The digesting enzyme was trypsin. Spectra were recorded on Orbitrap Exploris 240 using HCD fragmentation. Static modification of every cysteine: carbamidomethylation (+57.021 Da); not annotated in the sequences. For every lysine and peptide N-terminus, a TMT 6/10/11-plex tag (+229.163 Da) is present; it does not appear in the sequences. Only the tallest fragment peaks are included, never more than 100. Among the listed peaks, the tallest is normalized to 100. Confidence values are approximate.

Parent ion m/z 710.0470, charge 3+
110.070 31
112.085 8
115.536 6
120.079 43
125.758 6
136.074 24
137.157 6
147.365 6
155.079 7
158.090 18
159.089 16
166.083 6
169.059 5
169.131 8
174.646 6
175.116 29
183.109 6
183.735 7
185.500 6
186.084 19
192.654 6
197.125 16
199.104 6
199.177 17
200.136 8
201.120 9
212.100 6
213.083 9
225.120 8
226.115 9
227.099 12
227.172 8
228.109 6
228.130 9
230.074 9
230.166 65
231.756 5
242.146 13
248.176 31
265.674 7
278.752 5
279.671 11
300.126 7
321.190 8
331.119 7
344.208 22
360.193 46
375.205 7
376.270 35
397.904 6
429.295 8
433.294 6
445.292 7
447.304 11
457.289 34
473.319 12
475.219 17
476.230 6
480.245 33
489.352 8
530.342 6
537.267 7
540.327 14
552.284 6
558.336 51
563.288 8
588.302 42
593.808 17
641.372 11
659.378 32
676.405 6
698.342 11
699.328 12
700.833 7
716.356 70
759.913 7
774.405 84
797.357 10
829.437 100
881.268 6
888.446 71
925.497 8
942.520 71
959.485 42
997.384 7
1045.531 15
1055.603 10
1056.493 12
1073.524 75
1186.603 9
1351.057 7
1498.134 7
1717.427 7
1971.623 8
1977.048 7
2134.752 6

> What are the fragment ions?
112.085 is immonium R-NH3, 158.090 is y1-NH3, 175.116 is y1, 186.084 is internal-NA, 199.177 is internal-IL-CO, 200.136 is internal-NI-CO, 227.172 is internal-IL, 228.130 is internal-NI, 230.074 is internal-DN, 230.166 is whole tag, 242.146 is internal-LQ, 300.126 is internal-NAN, 331.119 is internal-TDN, 344.208 is b1, 360.193 is y3, 429.295 is a2, 457.289 is b2, 475.219 is y4, 530.342 is a3, 540.327 is b3-H2O, 558.336 is b3, 588.302 is y5, 641.372 is b4-H2O, 659.378 is b4, 698.342 is y6-H2O, 699.328 is y6-NH3, 716.356 is y6, 774.405 is b5, 829.437 is y7, 888.446 is b6, 925.497 is y8-NH3, 942.520 is y8, 959.485 is b7, 1045.531 is a8, 1055.603 is y9, 1056.493 is b8-NH3, 1073.524 is b8, 1186.603 is b9

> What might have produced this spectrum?
1) NLTTDNANILLQIDNAR [99%]

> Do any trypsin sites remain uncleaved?
None.

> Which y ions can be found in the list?
y1, y3, y4, y5, y6, y7, y8 and y9.

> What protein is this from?
Keratin, type I cytoskeletal 10 (KRT10, P13645, Homo sapiens), residues 212 to 228.

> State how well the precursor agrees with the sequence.
The error is -13.9 ppm relative to the theoretical m/z of 710.0568.